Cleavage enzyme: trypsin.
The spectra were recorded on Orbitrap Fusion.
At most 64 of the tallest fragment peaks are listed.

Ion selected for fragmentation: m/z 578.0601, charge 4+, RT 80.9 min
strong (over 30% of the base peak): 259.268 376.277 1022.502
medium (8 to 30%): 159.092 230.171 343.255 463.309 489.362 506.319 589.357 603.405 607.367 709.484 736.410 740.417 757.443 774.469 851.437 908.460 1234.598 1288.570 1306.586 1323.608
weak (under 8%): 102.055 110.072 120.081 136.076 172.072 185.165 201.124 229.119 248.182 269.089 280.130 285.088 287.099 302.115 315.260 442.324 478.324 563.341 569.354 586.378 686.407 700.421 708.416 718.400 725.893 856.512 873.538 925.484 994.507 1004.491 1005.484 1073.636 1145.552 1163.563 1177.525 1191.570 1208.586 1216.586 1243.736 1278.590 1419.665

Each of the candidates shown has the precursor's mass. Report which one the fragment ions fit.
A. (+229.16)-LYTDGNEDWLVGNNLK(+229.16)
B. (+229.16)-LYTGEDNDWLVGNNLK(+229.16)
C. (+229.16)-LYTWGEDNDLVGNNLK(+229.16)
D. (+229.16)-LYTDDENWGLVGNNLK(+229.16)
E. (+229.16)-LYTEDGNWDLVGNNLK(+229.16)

E = (+229.16)-LYTEDGNWDLVGNNLK(+229.16).

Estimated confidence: confident, 99%
Peak assignments: 376.277 (y1), 1022.502 (b7), 230.171 (intact tag), 1306.586 (b9-17), 506.319 (b2), 159.092 (imm W), 489.362 (y2), 774.469 (y5), 736.410 (b4), 851.437 (b5), 343.255 (b1), 607.367 (b3), 908.460 (b6), 589.357 (b3-18), 757.443 (y5-17), 1323.608 (b9), 603.405 (y3), 136.076 (imm Y), 302.115 (WD internal), 1419.665 (b10-17), 994.507 (a7), 201.124 (DL-28 internal), 586.378 (y3-17), 315.260 (a1), 718.400 (b4-18), 102.055 (imm E), 1005.484 (b7-17), 700.421 (y4-17), 873.538 (y6), 708.416 (a4), 229.119 (DL internal), 1004.491 (b7-18), 478.324 (a2), 1208.586 (b8), 172.072 (GN internal), 856.512 (y6-17), 287.099 (DGN internal)